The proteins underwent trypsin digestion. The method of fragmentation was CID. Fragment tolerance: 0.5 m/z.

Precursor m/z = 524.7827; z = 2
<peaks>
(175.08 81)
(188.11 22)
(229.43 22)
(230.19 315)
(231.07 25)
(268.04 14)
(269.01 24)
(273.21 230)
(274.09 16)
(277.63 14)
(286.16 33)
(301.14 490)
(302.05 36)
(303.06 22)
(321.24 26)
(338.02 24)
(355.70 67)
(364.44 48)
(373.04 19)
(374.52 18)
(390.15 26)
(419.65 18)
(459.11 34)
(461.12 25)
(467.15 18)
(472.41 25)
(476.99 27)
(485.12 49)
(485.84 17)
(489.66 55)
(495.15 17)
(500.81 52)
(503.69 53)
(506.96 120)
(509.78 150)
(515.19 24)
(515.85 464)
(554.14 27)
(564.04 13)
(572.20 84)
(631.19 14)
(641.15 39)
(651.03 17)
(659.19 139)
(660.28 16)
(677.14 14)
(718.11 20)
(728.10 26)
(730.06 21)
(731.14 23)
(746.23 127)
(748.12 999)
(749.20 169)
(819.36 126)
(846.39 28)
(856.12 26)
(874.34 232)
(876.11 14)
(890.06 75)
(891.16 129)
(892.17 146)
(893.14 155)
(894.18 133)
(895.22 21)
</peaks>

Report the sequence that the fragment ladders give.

Precursor record: m/z 524.7827 | charge 2+ | neutral mass 1047.551 Da.

y series, read from the C-terminus, beginning at water plus a proton (19.018):
y1 175.08: +156.06 = R
y2 303.06: +127.98 = Q
y3 390.15: +87.09 = S
y ion 748.12: +357.97 = a stretch of undetermined residues
Remainder from the last y ion to MH+: 300.44 = A with the terminal +229.16

b series, read from the N-terminus, beginning at a proton (1.007):
b1 301.14: +300.13 = A with the terminal +229.16
b3 485.12: +183.98 = a gap that may be A + L/I, or P + S (this step gives no order)
b4 572.20: +87.08 = S
b5 659.19: +86.99 = S
b6 746.23: +87.04 = S
b7 874.34: +128.11 = Q
What remains between the final b ion and the whole peptide (MH+, less water)? 156.21 = R

Reading, N- to C-terminus: [+229.1629]-A<gap 183.98>SSSQR (unresolved stretches are given as masses).

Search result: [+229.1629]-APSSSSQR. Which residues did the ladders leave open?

183.98: PS, 184.085 by calculation
Whole peptide: calculated 1047.551 Da, measured 1047.551.

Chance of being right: 99%
Fragment annotation: 175.08 -> y1, 230.19 -> y4-H2O²⁺, 273.21 -> a1, 301.14 -> b1, 303.06 -> y2, 390.15 -> y3, 459.11 -> y4-H2O, 467.15 -> b3-H2O, 485.12 -> b3, 515.85 -> p-H2O²⁺, 554.14 -> b4-H2O, 572.20 -> b4, 641.15 -> b5-H2O, 659.19 -> b5, 660.28 -> b5+i, 731.14 -> y7-NH3, 746.23 -> b6, 748.12 -> y7, 749.20 -> y7+i, 874.34 -> b7